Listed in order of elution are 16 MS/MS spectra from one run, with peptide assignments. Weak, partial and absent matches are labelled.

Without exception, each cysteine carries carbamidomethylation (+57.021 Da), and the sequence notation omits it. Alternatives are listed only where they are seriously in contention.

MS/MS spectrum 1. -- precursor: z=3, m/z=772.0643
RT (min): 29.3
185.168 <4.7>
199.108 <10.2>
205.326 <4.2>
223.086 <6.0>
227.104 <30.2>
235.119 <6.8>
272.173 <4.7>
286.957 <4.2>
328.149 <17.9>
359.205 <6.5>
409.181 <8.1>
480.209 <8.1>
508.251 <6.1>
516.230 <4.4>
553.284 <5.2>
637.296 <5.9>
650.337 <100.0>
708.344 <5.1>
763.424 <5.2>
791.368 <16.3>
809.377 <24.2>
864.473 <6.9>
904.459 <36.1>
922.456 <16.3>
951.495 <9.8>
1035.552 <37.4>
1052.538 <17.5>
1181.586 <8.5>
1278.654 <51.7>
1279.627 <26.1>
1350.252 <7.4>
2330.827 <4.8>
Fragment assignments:
- 650.337: y6
- 1278.654: y12
- 1035.552: b10
- 904.459: b9-H2O
- 227.104: int(PE)
- 809.377: b8
- 328.149: int(PET)
- 1052.538: y10
- 791.368: b8-H2O
- 922.456: b9
- 199.108: int(PE-CO)
- 951.495: y9
- 1181.586: y11
- 409.181: b4
- 864.473: y8
- 235.119: int(PH)
- 359.205: y3
- 508.251: b5
- 637.296: b6
- 553.284: y5
- 763.424: y7
- 708.344: b7
- 272.173: y2
- 516.230: int(PETST)
Candidates:
* SSPHVEATIIPETSTIPGHSPR isolated at M+1	very strong

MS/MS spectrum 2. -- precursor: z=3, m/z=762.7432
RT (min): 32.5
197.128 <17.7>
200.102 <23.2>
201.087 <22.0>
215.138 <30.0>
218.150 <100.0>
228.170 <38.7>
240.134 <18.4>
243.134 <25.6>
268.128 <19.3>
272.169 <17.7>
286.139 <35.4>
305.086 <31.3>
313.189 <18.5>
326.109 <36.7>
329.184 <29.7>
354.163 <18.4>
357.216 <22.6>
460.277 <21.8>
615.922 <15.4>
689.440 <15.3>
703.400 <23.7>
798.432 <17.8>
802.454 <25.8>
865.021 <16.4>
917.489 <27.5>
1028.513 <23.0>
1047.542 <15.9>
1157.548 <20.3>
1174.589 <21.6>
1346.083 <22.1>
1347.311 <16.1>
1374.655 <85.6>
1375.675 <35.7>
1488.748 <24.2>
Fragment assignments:
- 218.150: y2
- 1374.655: y12
- 228.170: b2
- 215.138: int(EL-CO)
- 329.184: y3-H2O
- 917.489: y8
- 802.454: y7
- 243.134: int(EL)
- 703.400: y6
- 200.102: int(AQ)
- 1028.513: y9-H2O
- 357.216: b3
- 201.087: int(EA)
- 460.277: y4
- 1174.589: y10
- 1157.548: y10-NH3
- 313.189: int(AQL)
- 798.432: b7
Candidates:
* VKELEAQLAEQEDVKDLEAK isolated at M+1	very strong

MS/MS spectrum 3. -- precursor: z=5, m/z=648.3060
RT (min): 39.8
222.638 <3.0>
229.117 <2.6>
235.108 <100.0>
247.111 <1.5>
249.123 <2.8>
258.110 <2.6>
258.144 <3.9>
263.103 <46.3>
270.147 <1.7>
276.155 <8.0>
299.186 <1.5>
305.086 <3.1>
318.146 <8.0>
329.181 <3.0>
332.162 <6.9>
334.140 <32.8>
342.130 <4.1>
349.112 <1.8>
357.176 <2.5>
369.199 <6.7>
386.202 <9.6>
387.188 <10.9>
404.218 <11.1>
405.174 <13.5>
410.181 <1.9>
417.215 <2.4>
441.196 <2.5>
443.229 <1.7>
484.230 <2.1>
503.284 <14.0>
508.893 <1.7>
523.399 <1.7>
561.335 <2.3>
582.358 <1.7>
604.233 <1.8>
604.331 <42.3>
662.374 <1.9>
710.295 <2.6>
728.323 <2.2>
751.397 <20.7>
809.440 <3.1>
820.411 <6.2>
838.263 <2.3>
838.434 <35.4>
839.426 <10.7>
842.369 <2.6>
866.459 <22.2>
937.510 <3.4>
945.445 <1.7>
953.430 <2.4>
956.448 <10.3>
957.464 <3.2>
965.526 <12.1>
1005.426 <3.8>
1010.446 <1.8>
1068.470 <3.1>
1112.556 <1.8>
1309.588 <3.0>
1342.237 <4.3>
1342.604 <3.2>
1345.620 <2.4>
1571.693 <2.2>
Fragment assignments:
- 235.108: a2
- 263.103: b2
- 604.331: y5
- 838.434: y7
- 334.140: b3
- 751.397: y6
- 503.284: y4
- 405.174: b4
- 404.218: y3
- 387.188: y3-NH3
- 386.202: y3-H2O
- 276.155: y2
- 820.411: y7-H2O
- 342.130: int(PED)
- 258.144: y2-H2O
- 937.510: y8
- 1068.470: b10
- 329.181: int(TVQ)
- 249.123: int(FT)
- 229.117: int(VE)
- 258.110: int(QE)
- 441.196: int(PEDV)
- 357.176: int(VQE)
- 1571.693: b15
- 410.181: int(NHAS)
Candidates:
* DFAAVDPTHNHASAHPEDVEGTVSFTVQEK isolated at M+2	strong

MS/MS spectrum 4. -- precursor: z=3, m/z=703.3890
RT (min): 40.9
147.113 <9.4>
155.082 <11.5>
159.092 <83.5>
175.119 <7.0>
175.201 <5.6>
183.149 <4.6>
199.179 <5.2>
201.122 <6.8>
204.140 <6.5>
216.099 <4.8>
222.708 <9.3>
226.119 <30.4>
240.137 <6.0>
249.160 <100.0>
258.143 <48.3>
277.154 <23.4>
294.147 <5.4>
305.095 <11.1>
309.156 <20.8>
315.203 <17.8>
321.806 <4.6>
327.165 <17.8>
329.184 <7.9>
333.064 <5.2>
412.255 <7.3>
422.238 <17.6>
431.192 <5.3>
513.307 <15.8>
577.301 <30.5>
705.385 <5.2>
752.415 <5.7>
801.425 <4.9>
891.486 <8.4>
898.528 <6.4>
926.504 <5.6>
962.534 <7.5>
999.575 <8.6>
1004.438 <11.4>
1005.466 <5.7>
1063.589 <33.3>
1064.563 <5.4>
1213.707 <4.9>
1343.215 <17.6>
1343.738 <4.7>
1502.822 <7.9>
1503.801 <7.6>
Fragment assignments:
- 249.160: a2
- 258.143: int(LSG)
- 1063.589: y10
- 577.301: y5
- 226.119: int(APG)
- 277.154: b2
- 327.165: int(PGAT)
- 315.203: int(SVK)
- 147.113: y1
- 891.486: y8
- 1502.822: y15
- 329.184: int(SGLA)
- 962.534: y9
- 412.255: int(SVKP)
- 294.147: y2
- 431.192: int(PSVM(ox))
- 1213.707: y12-CH4SO
Candidates:
* YLSGLAPGATITASVKPSVM(ox)K isolated at M+1	strong

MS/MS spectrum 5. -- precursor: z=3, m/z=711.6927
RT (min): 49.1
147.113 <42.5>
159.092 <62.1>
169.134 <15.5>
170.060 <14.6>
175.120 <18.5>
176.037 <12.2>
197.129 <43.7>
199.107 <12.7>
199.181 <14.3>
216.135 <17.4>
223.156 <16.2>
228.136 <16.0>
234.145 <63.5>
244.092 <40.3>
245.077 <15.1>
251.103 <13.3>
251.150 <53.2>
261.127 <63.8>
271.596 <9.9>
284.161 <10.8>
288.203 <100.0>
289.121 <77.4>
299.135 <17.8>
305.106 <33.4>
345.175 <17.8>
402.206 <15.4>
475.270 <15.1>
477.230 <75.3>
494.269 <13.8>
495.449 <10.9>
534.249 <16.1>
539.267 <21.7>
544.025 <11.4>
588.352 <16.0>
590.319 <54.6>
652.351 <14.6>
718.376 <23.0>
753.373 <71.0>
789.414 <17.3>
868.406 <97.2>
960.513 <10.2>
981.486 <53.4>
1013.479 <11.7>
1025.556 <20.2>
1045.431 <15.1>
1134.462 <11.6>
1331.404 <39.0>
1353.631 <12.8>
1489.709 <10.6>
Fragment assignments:
- 868.406: y7
- 289.121: b2
- 477.230: y4
- 753.373: y6
- 261.127: a2
- 234.145: y2
- 590.319: y5
- 981.486: y8
- 251.150: int(LH)
- 147.113: y1
- 244.092: int(NE)
- 539.267: b4
- 345.175: y3-H2O
- 216.135: y2-H2O
- 223.156: int(LH-CO)
- 228.136: int(LN)
- 588.352: b5-CH4SO
- 402.206: b3
- 245.077: int(DE)
- 475.270: b4-CH4SO
- 652.351: b5
- 494.269: int(HLKD)
- 1353.631: y11
- 176.037: b1
- 960.513: b8-CH4SO
Candidates:
* (fo)-M(ox)ILHLKDEQLDYLNESK	strong

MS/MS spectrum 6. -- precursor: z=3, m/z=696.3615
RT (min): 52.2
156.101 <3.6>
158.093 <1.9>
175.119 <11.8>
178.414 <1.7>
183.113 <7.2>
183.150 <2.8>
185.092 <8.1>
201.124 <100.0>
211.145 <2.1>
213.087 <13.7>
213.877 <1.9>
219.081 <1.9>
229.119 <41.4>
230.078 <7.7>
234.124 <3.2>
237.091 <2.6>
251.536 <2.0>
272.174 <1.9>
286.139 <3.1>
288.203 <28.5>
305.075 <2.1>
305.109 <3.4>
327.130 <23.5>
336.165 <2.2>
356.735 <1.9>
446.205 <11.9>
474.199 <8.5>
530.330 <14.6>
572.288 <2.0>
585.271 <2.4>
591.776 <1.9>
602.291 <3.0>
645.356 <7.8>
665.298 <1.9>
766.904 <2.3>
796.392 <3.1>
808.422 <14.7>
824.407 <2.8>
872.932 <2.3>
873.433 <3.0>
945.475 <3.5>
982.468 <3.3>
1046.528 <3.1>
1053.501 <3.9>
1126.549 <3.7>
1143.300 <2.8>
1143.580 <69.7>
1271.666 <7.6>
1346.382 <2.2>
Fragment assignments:
- 201.124: a2
- 1143.580: y9
- 229.119: b2
- 288.203: y2
- 327.130: int(PDN)
- 808.422: y6
- 530.330: y4
- 213.087: int(PD)
- 175.119: y1
- 474.199: int(PDNF)
- 185.092: int(PD-CO)
- 645.356: y5
- 230.078: int(DN)
- 1271.666: y10
- 1126.549: y9-NH3
- 945.475: y7
- 1046.528: y8
- 873.433: y14++ iso1
- 602.291: int(PDNFK)
- 824.407: y13++
- 183.150: int(LP-CO)
- 766.904: y12++
- 872.932: y14++
- 336.165: int(PTH)
- 211.145: int(LP)
- 572.288: y9++
- 158.093: y1-NH3
Candidates:
* DILPDNFKPTHYDLEIR isolated at M+1	very strong

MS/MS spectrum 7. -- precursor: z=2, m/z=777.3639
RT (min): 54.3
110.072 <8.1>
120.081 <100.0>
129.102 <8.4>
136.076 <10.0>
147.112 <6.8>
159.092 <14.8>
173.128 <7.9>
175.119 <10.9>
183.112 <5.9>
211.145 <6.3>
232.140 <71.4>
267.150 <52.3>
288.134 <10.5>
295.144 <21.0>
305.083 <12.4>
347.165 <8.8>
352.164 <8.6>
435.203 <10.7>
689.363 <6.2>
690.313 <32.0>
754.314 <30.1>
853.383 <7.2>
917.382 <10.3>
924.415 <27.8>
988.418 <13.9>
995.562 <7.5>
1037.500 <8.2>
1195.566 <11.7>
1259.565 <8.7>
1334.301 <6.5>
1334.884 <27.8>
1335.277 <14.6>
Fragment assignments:
- 120.081: Imm-F
- 232.140: y2
- 267.150: a2
- 754.314: y6
- 924.415: y8-CH4SO
- 295.144: b2
- 988.418: y8
- 1195.566: y11-CH4SO
- 175.119: y1
- 435.203: b4-H2O
- 917.382: y7
- 136.076: Imm-Y
- 347.165: y3
- 1259.565: y11
- 352.164: b3
- 1037.500: y9-CH4SO
- 853.383: y7-CH4SO
Candidates:
* FFGTIAYPYM(ox)N(deam)GR	very strong

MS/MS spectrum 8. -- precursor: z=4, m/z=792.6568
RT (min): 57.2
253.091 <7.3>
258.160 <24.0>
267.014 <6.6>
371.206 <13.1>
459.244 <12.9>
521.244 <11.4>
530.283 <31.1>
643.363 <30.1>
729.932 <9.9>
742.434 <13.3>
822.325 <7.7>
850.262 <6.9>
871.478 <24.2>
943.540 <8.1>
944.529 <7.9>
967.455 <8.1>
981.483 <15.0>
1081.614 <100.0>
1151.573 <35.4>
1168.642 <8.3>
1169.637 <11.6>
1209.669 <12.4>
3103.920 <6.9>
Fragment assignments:
- 1081.614: y9
- 1151.573: b11
- 530.283: y4
- 643.363: y5
- 871.478: y7
- 981.483: b9
- 742.434: y6
- 371.206: b3
- 459.244: y3
- 1209.669: y10
- 253.091: int(HD)
Candidates:
* AIWVATHDSIGLGEDGPTHQPIEVLAHFR isolated at M+1	strong

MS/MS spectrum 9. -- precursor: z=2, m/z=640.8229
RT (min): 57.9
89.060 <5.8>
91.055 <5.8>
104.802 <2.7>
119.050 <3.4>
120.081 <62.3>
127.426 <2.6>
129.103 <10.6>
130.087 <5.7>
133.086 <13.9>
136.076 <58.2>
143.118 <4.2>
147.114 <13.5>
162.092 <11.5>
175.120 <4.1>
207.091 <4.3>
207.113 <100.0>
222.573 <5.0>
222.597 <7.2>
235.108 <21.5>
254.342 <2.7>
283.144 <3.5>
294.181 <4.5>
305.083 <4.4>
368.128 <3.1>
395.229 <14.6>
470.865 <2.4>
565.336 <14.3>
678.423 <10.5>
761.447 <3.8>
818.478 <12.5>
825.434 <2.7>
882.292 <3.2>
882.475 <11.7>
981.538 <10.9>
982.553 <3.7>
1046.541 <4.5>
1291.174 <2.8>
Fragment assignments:
- 207.113: a2
- 120.081: Imm-F
- 136.076: Imm-Y
- 235.108: b2
- 395.229: y3
- 565.336: y5
- 147.114: y1
- 818.478: y8-CH4SO
- 882.475: y8
- 981.538: y9-CH4SO
- 129.103: y1-H2O
- 678.423: y6
- 130.087: y1-NH3
- 294.181: y2
- 368.128: int(YGM(ox))
Candidates:
* SFYGM(ox)LGLTFK isolated at M+1	very strong

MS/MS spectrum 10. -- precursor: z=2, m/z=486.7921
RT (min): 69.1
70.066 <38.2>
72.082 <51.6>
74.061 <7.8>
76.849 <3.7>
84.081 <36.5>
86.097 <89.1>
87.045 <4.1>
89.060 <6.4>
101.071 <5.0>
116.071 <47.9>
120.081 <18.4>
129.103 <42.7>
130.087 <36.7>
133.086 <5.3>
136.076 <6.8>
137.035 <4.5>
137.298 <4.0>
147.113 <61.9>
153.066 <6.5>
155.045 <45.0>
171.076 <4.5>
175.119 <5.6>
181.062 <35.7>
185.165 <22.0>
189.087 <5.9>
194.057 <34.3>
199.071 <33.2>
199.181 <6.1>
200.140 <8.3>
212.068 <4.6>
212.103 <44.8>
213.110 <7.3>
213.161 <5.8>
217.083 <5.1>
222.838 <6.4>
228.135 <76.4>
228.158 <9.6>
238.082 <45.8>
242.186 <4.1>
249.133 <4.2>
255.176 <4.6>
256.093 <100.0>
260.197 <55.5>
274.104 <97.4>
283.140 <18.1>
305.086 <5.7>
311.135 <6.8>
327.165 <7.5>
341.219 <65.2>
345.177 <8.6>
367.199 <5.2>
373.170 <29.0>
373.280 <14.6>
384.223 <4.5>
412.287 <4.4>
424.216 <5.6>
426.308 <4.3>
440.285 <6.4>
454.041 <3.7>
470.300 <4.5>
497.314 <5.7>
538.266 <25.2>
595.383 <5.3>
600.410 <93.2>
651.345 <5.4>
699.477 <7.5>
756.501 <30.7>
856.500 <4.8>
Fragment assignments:
- 256.093: b3-H2O
- 274.104: b3
- 600.410: y5
- 86.097: Imm-L/I
- 228.135: int(LN)
- 341.219: int(LNL)
- 147.113: y1
- 260.197: y2
- 72.082: Imm-V
- 129.103: y1-H2O
- 130.087: y1-NH3
- 84.081: Imm-K-NH3
- 199.071: b2-H2O
- 756.501: y7
- 373.170: b4
- 185.165: int(VL-CO)
- 373.280: y3
- 345.177: a4
- 200.140: int(LN-CO)
- 74.061: Imm-T
- 699.477: y6
- 440.285: int(VLNL)
- 189.087: a2
- 213.161: int(VL)
- 217.083: b2
- 384.223: int(GVLN)
- 470.300: y4-NH3
- 242.186: y2-H2O
Candidates:
* (fo)-TSGVLNLLK	strong

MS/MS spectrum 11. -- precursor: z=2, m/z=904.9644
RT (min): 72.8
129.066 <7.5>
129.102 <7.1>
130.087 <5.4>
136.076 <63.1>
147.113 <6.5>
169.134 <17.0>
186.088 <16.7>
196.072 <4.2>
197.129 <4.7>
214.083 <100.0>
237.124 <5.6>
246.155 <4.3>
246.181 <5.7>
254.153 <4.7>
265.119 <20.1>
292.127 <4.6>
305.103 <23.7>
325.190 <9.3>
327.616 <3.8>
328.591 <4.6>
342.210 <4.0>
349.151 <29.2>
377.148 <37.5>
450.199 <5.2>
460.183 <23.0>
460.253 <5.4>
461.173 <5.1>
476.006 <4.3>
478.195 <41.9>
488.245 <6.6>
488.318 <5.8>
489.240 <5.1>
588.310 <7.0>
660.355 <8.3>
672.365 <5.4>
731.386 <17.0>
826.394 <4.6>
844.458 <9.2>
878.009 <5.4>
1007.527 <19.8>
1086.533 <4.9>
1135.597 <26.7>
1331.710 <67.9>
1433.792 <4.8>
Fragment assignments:
- 214.083: b2
- 1331.710: y13
- 136.076: Imm-Y
- 478.195: b4
- 377.148: b3
- 349.151: a3
- 1135.597: y11
- 460.183: b4-H2O
- 265.119: int(YT)
- 1007.527: y9
- 169.134: int(PV-CO)
- 731.386: y7
- 186.088: a2
- 660.355: y6
- 129.066: int(GA)
- 129.102: y1-H2O
- 147.113: y1
- 246.181: y2
- 237.124: int(YT-CO)
- 130.087: y1-NH3
- 450.199: a4
- 461.173: b4-NH3
- 197.129: int(PV)
- 292.127: int(QY)
- 196.072: b2-H2O
Candidates:
* (fo)-GQYTPVGAYLAGDEIVK	strong

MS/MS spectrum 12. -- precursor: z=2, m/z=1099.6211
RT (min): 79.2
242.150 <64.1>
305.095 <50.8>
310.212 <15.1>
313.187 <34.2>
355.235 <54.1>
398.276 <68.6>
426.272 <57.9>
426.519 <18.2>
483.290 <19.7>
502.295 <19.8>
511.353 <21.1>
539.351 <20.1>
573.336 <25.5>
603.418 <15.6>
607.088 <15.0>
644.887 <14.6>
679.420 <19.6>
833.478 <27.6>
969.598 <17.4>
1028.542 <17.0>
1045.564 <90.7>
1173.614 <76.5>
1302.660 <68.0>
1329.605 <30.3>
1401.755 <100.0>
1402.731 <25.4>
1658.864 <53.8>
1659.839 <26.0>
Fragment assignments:
- 1401.755: y13
- 1045.564: y9
- 1173.614: y11
- 398.276: a5
- 1302.660: y12
- 242.150: b3
- 426.272: b5
- 355.235: b4
- 1658.864: y16
- 833.478: y7
- 573.336: y5
- 539.351: b6
- 502.295: y4
- 679.420: b8-H2O
- 1028.542: y9-NH3
Candidates:
* AGILALGTVVEGAPDFIANQIK isolated at M+1	very strong

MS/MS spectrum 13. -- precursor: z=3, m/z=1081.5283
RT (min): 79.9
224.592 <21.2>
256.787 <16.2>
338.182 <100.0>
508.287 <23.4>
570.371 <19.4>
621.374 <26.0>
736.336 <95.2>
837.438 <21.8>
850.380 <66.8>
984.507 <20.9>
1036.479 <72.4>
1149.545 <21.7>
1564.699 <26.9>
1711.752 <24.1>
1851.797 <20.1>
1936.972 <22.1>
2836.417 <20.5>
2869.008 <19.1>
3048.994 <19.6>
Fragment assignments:
- 338.182: y2
- 736.336: y5
- 1036.479: y8
- 850.380: y6
- 1564.699: y13
- 621.374: b6
- 1711.752: y14
- 508.287: b5
- 837.438: b8
- 1149.545: y9
- 984.507: b9
Candidates:
* HGSLILSEFTGTSSLFN(deam)GNELSVNPWDYR isolated at M+1	moderate
* HGSLILSEFTGTSSLFNGN(deam)ELSVNPWDYR isolated at M+1	very weak

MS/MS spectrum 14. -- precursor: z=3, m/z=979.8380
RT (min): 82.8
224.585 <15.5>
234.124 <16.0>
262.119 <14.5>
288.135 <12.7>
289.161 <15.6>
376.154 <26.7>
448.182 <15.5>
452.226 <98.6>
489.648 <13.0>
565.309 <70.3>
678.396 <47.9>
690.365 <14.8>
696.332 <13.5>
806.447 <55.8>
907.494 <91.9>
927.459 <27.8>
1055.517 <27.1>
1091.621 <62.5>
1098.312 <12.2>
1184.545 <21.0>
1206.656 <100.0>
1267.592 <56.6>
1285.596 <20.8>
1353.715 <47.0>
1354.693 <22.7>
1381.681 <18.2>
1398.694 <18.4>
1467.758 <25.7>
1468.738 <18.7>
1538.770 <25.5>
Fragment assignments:
- 1206.656: y10
- 452.226: y3
- 907.494: y7
- 565.309: y4
- 1091.621: y9
- 1267.592: b11-H2O
- 806.447: y6
- 678.396: y5
- 1353.715: y11
- 927.459: b8
- 1055.517: b9
- 376.154: b3
- 1467.758: y12
- 1538.770: y13
- 1354.693: y23++
- 1184.545: b10
- 1285.596: b11
- 1468.738: prec++
- 1398.694: b12
- 1381.681: b24++
- 234.124: int(NF-CO)
- 289.161: y2
- 448.182: int(ANFD)
- 262.119: int(NF)
Candidates:
* DLM(ox)LTSHLQETIANFDIATQILYNR isolated at M+1	very strong

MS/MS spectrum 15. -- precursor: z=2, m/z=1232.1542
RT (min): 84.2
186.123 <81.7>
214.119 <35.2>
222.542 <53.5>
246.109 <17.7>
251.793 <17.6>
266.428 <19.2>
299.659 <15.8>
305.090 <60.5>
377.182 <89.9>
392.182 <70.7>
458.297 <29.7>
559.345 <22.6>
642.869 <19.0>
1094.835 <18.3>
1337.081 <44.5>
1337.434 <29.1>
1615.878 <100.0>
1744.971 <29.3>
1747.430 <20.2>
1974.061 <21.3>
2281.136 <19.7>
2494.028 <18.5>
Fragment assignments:
- 377.182: b3
- 186.123: a2
- 392.182: int(YLD)
- 214.119: b2
- 458.297: y4
- 559.345: y5
Candidates:
* NVYLDIEPFTIENELLTPTLK isolated at M+1	strong

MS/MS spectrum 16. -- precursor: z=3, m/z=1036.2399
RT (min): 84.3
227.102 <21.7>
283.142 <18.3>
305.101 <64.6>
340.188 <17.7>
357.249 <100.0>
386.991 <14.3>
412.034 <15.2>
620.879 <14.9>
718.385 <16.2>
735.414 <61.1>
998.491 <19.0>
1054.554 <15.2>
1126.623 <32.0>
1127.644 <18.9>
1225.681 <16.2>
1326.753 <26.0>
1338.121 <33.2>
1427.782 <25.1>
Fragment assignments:
- 357.249: y3
- 735.414: b7
- 1126.623: y10
- 1326.753: y12
- 1427.782: y13
- 227.102: int(PE)
- 1225.681: y11
- 718.385: b7-NH3
Candidates:
* KNPNAPIPELLDQTFTTVDVELEALPLK isolated at M+1	weak

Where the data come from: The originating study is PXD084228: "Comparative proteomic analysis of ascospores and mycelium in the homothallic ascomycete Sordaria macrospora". Taxon: Sordaria macrospora. Cleaved with trypsin. MS instrument: Q Exactive HF | fragmentation: HCD.